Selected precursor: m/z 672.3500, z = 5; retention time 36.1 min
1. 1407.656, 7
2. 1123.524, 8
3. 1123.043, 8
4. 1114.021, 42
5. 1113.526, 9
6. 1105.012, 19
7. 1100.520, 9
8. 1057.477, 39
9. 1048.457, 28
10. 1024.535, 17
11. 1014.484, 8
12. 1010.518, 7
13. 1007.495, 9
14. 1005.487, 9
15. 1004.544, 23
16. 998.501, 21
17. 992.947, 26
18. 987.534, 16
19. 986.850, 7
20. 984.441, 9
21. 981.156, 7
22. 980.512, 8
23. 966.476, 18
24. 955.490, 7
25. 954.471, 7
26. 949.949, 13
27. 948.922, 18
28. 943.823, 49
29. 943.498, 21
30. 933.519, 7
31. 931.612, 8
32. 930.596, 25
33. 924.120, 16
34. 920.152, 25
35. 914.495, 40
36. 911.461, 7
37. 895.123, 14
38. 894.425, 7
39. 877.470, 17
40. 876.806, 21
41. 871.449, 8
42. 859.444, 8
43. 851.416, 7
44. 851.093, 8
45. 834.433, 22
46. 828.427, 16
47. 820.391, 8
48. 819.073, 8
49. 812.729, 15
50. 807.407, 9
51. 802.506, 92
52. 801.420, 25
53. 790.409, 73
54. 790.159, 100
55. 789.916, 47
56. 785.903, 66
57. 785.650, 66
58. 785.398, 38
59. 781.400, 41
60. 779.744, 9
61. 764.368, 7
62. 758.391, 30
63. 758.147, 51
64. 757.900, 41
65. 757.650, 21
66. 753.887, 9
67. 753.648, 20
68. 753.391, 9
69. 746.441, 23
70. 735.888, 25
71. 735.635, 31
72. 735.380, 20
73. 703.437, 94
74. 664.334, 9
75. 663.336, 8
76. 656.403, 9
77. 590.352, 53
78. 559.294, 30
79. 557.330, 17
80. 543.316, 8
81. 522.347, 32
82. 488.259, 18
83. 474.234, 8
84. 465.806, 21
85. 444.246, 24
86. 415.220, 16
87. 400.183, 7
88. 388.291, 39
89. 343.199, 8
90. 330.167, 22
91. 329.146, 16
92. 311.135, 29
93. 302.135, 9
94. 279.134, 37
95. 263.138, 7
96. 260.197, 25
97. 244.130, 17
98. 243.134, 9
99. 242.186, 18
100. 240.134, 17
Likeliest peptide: SLEAQAEKYSQKEDRYEEEIKVLSDKLK selected as M+1
Match probability: 85%
Modifications: none; Elemental formula: C146H238N38O52; Calculated monoisotopic mass: 3355.7147 Da; Explained intensity: 26%; Protein: Tropomyosin alpha-1 chain (TPM1, P09493); Protein positions: 206-233; Organism: Homo sapiens; Precursor neutral mass: 3356.714 Da (M+1 peak)
What each peak is:
y(2)-H2O	242.186
y(2)	260.197
int. EAQ-H2O	311.135
int. EAQ	329.146
b(3)	330.167
y(3)	388.291
int. EAQA	400.183
int. VLSD	415.220
int. LSDK	444.246
y(8)^2+	465.806
y(9)^2+	522.347
y(5)	590.352
y(6)	703.437
y(19)^3+	779.744
y(7)	802.506
y(21)^3+	876.806
y(8)	930.596
y(23)^3+	943.498

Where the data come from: Organism of origin: Homo sapiens. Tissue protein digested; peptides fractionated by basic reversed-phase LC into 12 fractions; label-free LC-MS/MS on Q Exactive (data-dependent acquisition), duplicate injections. Conditions of this sample: material: lung tissue; clinical group: adjacent non-tumor lung; method: label-free LC-MS/MS, Q Exactive, basic reversed-phase fractionation; fraction: bRPLC fraction 06. The peptides come from proteins digested with trypsin. The peptide ions were fragmented by HCD.